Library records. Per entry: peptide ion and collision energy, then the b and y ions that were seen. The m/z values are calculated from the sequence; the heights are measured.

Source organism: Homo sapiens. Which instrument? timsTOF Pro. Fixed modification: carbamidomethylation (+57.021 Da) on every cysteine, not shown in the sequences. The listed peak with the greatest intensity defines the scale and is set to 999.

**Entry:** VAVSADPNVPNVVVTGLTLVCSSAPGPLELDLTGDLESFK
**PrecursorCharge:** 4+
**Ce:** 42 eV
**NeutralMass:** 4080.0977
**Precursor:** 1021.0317
m/z;Intensität;Zuordnung
270.181;999;b(3)
357.213;39;b(4)
381.213;552;y(3)
510.256;447;y(4)
543.277;639;b(6)
738.367;346;y(6)
754.373;425;b(8)
788.909;486;y(14)++
795.388;250;y(7)
853.441;456;b(9)
865.946;548;y(16)++
896.436;184;y(8)
1009.520;101;y(9)
1064.537;215;b(11)
1068.512;259;y(20)++
1124.547;315;y(10)
1163.605;105;b(12)
1237.631;114;y(11)
1361.742;434;b(14)
END

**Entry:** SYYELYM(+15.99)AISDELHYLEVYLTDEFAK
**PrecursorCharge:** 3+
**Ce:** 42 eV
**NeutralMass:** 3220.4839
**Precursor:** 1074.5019
m/z;Intensität;Zuordnung
251.103;471;b(2)
414.166;294;b(3)
494.261;453;y(4)
543.209;266;b(4)
609.288;430;y(5)
656.293;425;b(5)
710.336;290;y(6)
814.404;383;y(13)++
819.356;145;b(6)
966.391;168;b(7)
986.483;219;y(8)
1036.497;313;y(17)++
1037.428;93;b(8)
1085.551;500;y(9)
1202.075;275;y(20)++
1214.594;168;y(10)
1283.607;495;y(21)++
1340.149;999;y(22)++
END

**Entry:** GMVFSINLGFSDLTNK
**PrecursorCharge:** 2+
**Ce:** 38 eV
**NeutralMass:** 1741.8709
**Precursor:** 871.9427
m/z;Intensität;Zuordnung
288.138;999;b(3)
435.206;941;b(4)
475.287;309;y(4)
522.238;604;b(5)
635.322;474;b(6)
677.346;985;y(6)
749.365;316;b(7)
824.415;826;y(7)
862.449;352;b(8)
881.436;453;y(8)
1108.563;618;y(10)
1308.679;151;y(12)
1455.748;352;y(13)
END

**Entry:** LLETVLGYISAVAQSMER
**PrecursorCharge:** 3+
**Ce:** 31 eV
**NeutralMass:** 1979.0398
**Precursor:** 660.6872
m/z;Intensität;Zuordnung
304.162;999;y(2)
435.202;718;y(3)
457.266;478;b(4)
489.737;401;y(9)++
522.234;528;y(4)
556.334;394;b(5)
650.293;647;y(5)
669.418;155;b(6)
721.330;570;y(6)
726.440;570;b(7)
820.398;570;y(7)
889.503;605;b(8)
891.435;338;y(8)
978.467;894;y(9)
1002.587;148;b(9)
1091.551;401;y(10)
END

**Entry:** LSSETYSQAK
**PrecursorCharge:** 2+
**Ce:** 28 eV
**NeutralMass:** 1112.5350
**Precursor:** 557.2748
m/z;Intensität;Zuordnung
201.123;368;b(2)
218.150;190;y(2)
417.198;757;b(4)
433.241;739;y(4)
518.246;372;b(5)
596.304;506;y(5)
697.352;735;y(6)
826.394;714;y(7)
896.400;281;b(8)
913.426;999;y(8)
967.437;82;b(9)
1000.458;670;y(9)
END

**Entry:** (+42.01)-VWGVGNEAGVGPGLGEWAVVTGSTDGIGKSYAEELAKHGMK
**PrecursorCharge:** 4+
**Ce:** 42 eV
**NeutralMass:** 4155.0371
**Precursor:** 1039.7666
m/z;Intensität;Zuordnung
557.290;384;y(10)++
1040.012;999;y(20)++
1276.635;303;y(11)
1318.163;171;y(25)++
1522.243;269;b(31)++
END